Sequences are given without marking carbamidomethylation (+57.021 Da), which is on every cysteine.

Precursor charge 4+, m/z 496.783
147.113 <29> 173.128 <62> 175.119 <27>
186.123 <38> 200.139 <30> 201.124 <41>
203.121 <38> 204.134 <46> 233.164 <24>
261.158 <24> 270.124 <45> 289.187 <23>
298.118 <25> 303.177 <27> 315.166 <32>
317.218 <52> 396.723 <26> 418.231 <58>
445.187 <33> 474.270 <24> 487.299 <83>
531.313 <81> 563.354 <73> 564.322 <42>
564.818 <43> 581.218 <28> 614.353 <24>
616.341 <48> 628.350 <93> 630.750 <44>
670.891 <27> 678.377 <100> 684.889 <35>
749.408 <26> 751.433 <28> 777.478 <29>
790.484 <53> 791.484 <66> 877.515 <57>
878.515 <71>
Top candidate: TRPLQFRVEQLEALQR
Confidence: 90%
Modified residues: none | Formula: C87H146N28O25 | Cleavages seen: 6 of 15 | Neutral mass: 1983.103 Da | Order not fixed by the main ion series: T1-E9, A13-L14
Fragment matches:
y1: 175.119
y2: 303.177
y4: 487.299
b9++: 564.322
y5: 616.341
b10++: 628.350
b11++: 684.889
b12++: 749.408
Probable co-eluting peptide: LSNIFVIGK (2+), giving y1 147.113, b2 201.124, y2 204.134, b3 315.166, y3 317.218, y5 563.354, y7 790.484, y8 877.515

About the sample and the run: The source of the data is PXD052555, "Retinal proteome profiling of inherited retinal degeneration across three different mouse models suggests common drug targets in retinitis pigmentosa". The sample was prepared from Mus musculus. Peptides were generated by digestion with trypsin. Instrument: Q Exactive (fragmentation by HCD).